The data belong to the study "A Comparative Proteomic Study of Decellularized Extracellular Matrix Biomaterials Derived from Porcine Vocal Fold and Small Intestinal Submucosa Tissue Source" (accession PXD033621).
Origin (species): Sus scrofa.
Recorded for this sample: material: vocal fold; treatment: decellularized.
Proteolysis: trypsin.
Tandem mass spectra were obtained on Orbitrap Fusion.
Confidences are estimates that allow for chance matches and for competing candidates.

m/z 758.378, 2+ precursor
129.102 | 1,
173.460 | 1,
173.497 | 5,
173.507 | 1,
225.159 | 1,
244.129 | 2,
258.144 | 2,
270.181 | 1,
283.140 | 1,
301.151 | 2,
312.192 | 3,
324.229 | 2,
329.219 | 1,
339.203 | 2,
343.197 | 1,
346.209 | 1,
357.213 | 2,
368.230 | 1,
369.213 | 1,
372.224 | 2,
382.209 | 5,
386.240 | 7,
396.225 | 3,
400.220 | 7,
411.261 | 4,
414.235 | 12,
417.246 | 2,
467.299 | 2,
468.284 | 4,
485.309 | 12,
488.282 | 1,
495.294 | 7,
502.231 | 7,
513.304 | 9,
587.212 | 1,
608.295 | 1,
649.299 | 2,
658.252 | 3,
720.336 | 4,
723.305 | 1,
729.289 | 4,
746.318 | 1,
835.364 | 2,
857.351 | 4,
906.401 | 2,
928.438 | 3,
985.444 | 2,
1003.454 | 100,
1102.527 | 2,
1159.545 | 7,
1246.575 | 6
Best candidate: VGLSGVPADAC[+58.0055]AAAQK, probability 0.99
Chemical formula: C63H106N18O23S
Matched intensity: 79%
Backbone bonds with an ion: 11 of 15
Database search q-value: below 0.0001
Order not shown by the fragments: V1-L3, A14-K16
Marked peaks: a2 = 129.102, internal-SGV = 244.129, y2-NH3 = 258.144, b3 = 270.181, a4 = 329.219, b4-H2O = 339.203, y3 = 346.209, b4 = 357.213, a5 = 386.240, b5-H2O = 396.225, y4-NH3 = 400.220, b5 = 414.235, y4 = 417.246, a6 = 485.309, y5 = 488.282, b6-H2O = 495.294, y10²⁺ = 502.231, b6 = 513.304, internal-PADAC[+58.0055]A = 587.212, y6 = 649.299, y7 = 720.336, y8 = 835.364, y9 = 906.401, y10-H2O = 985.444, y10 = 1003.454, y11 = 1102.527, y12 = 1159.545, y13 = 1246.575